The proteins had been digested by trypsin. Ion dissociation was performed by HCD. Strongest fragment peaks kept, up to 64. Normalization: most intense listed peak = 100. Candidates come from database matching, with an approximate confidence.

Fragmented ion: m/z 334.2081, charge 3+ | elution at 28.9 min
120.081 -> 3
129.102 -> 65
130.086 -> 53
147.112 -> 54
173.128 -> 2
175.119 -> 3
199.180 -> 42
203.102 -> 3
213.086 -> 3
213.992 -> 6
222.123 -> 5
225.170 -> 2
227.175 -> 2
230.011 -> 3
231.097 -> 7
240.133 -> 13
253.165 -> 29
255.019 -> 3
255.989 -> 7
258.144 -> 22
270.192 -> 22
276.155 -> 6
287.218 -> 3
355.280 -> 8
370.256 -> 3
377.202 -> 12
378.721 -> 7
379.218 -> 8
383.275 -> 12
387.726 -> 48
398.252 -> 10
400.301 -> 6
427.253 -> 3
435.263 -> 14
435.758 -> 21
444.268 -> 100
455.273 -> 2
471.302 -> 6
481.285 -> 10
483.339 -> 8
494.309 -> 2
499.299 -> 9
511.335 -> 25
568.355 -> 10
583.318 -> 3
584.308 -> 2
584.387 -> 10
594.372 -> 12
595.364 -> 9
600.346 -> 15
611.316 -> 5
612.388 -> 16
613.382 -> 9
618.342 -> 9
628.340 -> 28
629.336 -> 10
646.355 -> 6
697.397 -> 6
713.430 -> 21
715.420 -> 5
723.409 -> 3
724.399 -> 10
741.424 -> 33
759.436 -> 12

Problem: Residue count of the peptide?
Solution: 8 residues.

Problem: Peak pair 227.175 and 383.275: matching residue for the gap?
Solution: The two peaks differ by 156.100; this matches arginine (R), residue mass 156.101.

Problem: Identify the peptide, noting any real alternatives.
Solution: LIRLQTEK (98%)

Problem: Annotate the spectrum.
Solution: 147.112 (y1), 276.155 (y2), 377.202 (y3), 618.342 (y5), 387.726 (y6^2), 444.268 (y7^2), 227.175 (b2), 383.275 (b3), 129.102 (y1-H2O), 130.086 (y1-NH3), 258.144 (y2-H2O), 378.721 (y6-H2O^2), 435.263 (y7-H2O^2), 435.758 (y7-NH3^2), 199.180 (a2), 355.280 (a3), 203.102 (int(TE-CO)), 213.086 (int(TE-H2O)), 231.097 (int(TE)), 270.192 (int(IR)), 398.252 (int(RLQ)), 499.299 (int(RLQT)), 511.335 (int(IRLQ))